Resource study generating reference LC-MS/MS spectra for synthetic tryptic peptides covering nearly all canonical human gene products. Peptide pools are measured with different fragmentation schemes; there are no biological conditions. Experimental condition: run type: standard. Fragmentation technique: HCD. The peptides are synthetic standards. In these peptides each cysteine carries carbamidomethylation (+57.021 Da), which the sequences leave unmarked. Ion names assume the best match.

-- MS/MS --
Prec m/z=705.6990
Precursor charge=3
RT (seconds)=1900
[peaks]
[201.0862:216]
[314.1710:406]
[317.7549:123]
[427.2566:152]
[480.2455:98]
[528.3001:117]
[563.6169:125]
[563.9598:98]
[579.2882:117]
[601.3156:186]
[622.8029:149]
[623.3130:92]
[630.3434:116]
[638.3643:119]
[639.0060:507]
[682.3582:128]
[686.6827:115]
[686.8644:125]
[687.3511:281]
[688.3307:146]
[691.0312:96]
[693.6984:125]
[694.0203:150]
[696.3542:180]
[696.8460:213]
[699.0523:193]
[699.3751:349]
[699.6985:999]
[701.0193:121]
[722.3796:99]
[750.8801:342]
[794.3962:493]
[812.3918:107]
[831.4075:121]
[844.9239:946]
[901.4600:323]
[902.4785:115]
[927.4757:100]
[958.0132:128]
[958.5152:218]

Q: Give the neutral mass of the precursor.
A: In daltons, 2114.075, from (m/z − 1.00728) × 3.

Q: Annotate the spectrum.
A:
b2: 201.09
b3: 314.17
b4: 427.26
y9 2+: 480.25
b5: 528.30
y11 2+: 579.29
y12 2+: 622.80
y19 3+: 639.01
y13 2+: 686.86
prec-H2O 3+: 699.70
y14 2+: 722.38
y15 2+: 750.88
y16 2+: 794.40
b17 2+: 812.39
y7: 831.41
y17 2+: 844.92
y18 2+: 901.46
y19 2+: 958.01
b10: 958.52

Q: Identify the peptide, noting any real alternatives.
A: AELLTSGAKSPTGASDHFLGR
Probability: 0.99